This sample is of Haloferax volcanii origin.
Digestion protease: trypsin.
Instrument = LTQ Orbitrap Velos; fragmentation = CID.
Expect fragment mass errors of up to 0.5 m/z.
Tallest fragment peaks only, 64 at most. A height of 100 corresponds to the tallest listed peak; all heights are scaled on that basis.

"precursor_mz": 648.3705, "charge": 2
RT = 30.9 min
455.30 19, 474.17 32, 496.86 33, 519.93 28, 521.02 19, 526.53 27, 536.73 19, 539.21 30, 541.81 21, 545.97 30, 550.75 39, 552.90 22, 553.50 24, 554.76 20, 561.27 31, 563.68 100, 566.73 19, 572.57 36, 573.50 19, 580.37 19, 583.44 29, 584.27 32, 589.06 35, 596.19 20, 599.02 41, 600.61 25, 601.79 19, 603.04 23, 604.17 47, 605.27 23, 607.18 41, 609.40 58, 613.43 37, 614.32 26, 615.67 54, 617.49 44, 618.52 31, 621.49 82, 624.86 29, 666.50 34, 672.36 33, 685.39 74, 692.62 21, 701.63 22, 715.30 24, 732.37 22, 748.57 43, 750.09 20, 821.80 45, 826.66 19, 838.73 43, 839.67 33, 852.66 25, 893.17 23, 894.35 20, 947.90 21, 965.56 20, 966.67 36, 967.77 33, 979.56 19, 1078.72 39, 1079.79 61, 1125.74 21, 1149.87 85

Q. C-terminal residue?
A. Lysine (K).

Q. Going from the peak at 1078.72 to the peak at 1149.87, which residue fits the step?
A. The step is 71.15; alanine (A) has residue mass 71.04 and matches it.

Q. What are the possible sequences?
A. GLSAEHEKLLAK (confident, 99%)

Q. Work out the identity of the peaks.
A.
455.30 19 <none>, 474.17 32 <none>, 496.86 33 <none>, 519.93 28 <none>, 521.02 19 <none>, 526.53 27 <none>, 536.73 19 <none>, 539.21 30 <none>, 541.81 21 <none>, 545.97 30 <none>, 550.75 39 <none>, 552.90 22 <none>, 553.50 24 <none>, 554.76 20 <none>, 561.27 31 <none>, 563.68 100 <y10++>, 566.73 19 <none>, 572.57 36 <y5>, 573.50 19 <none>, 580.37 19 <none>, 583.44 29 <none>, 584.27 32 <none>, 589.06 35 <none>, 596.19 20 <none>, 599.02 41 <none>, 600.61 25 <none>, 601.79 19 <none>, 603.04 23 <none>, 604.17 47 <none>, 605.27 23 <none>, 607.18 41 <none>, 609.40 58 <none>, 613.43 37 <none>, 614.32 26 <none>, 615.67 54 <none>, 617.49 44 <none>, 618.52 31 <none>, 621.49 82 <none>, 624.86 29 <none>, 666.50 34 <none>, 672.36 33 <none>, 685.39 74 <none>, 692.62 21 <none>, 701.63 22 <y6>, 715.30 24 <none>, 732.37 22 <none>, 748.57 43 <none>, 750.09 20 <none>, 821.80 45 <none>, 826.66 19 <none>, 838.73 43 <y7>, 839.67 33 <none>, 852.66 25 <b8>, 893.17 23 <none>, 894.35 20 <none>, 947.90 21 <none>, 965.56 20 <b9>, 966.67 36 <none>, 967.77 33 <y8>, 979.56 19 <none>, 1078.72 39 <b10>, 1079.79 61 <none>, 1125.74 21 <y10>, 1149.87 85 <b11>

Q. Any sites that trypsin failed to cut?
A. Cleavage was missed after K8, for a total of 1.

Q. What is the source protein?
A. Small ribosomal subunit protein uS19 (rps19p, A0A558GB42), residues 46 to 57.